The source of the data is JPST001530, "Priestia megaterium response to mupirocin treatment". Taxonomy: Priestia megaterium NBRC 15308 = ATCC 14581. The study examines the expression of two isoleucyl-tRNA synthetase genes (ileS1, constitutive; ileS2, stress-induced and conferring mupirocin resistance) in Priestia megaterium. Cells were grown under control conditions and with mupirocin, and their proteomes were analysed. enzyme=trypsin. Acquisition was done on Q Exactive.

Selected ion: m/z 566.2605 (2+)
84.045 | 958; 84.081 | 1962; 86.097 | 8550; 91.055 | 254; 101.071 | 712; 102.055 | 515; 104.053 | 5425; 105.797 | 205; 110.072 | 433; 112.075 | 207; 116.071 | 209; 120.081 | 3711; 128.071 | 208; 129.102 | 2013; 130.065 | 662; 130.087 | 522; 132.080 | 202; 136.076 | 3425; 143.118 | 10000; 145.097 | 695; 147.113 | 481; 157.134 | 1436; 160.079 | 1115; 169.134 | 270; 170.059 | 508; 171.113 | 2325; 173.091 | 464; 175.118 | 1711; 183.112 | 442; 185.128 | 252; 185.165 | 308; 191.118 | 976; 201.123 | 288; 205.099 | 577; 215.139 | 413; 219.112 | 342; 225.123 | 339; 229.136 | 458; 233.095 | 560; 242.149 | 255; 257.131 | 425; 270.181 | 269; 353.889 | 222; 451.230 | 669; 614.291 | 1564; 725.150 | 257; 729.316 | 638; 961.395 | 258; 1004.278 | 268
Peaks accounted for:
- 84.045: Imm-E-H2O
- 86.097: Imm-L/I
- 102.055: Imm-E
- 104.053: Imm-M
- 120.081: Imm-F
- 136.076: Imm-Y
- 143.118: a2
- 171.113: b2
- 175.118: y1
- 205.099: internal-MT-CO
- 233.095: internal-MT
- 451.230: y3
- 614.291: y4
- 729.316: y5
- 961.395: y7
Candidate: GIMTDYFER, 99%
Modifications: none | Theoretical neutral mass: 1130.5066 Da | Error: -0.2 ppm | Matched intensity: 69% | Cleavages seen: 5 of 8 | Protein: Syd family protein (BG04_5204, A0A0B6AMH2) | Residues: 5-13 | Taxon: Priestia megaterium | Observed mass: 1130.506 Da